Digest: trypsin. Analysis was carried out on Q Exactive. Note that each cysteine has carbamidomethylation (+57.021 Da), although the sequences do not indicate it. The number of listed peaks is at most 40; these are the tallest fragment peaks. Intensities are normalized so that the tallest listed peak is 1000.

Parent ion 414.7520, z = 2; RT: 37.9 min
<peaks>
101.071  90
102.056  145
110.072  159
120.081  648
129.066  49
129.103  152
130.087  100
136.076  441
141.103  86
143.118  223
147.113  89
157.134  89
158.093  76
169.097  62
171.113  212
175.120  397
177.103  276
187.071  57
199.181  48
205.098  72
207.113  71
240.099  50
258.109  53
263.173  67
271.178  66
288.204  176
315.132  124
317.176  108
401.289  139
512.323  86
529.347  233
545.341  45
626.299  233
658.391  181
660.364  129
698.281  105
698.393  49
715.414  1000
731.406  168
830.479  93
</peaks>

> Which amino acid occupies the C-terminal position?
Arginine (R)

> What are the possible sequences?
{"LGEQLLR": "confident, 99%"}

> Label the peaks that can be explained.
715.414 y6, 175.120 y1, 529.347 y4, 143.118 a2, 171.113 b2, 658.391 y5, 288.204 y2, 102.056 immonium E, 401.289 y3, 315.132 internal GEQ, 101.071 immonium Q, 512.323 y4-NH3, 158.093 y1-NH3, 271.178 y2-NH3, 187.071 internal GE, 258.109 internal EQ, 240.099 internal EQ-H2O

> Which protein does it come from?
Elongation factor G (HMPREF9195_01723, A0AA87TE98, Treponema medium), residues 415 to 421.

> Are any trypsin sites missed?
Count: 0.

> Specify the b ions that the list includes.
b2.

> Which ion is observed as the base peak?
At m/z 715.414 the ion is y6, which denotes the last 6 residues (GEQLLR), charge 1+.